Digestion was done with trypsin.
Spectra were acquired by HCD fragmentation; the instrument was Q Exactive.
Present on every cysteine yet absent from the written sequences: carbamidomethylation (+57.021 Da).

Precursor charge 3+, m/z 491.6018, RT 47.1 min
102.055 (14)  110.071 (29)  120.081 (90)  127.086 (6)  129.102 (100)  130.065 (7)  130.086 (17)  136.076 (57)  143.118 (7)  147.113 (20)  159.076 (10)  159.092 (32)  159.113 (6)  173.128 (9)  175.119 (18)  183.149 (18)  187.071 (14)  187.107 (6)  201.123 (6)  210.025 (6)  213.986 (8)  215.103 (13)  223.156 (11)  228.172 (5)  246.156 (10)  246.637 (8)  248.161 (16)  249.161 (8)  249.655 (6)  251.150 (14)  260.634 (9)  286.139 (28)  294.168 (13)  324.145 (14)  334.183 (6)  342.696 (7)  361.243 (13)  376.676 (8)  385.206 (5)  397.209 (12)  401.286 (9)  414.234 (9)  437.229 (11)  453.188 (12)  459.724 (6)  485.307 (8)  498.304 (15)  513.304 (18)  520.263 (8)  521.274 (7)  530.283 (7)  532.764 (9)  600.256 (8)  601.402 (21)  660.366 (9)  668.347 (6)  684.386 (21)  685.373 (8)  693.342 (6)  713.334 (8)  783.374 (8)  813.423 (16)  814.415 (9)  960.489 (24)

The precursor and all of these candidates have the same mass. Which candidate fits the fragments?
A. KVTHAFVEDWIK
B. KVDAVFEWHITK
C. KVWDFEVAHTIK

B
Matched b and y ions per candidate: 4 for A, 14 for B and 6 for C.

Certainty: confident, 99%
Peak assignments: immonium E at 102.055; immonium H at 110.071; immonium F at 120.081; y1-H2O at 129.102; y1-NH3 at 130.086; y1 at 147.113; internal DA-CO at 159.076; immonium W at 159.092; internal DA at 187.071; internal VD-CO at 187.107; internal VD at 215.103; internal HI-CO at 223.156; b2 at 228.172; y2 at 248.161; y4^2 at 249.655; internal HI at 251.150; internal VDA at 286.139; internal WH at 324.145; y5-NH3^2 at 334.183; y5^2 at 342.696; y3 at 361.243; internal VDAV at 385.206; b4-NH3 at 397.209; b4 at 414.234; internal WHI at 437.229; internal EWH at 453.188; a5 at 485.307; y4 at 498.304; b5 at 513.304; y8-H2O^2 at 521.274; y8^2 at 530.283; internal FEWH at 600.256; b6 at 660.366; y5 at 684.386; y6 at 813.423; y7 at 960.489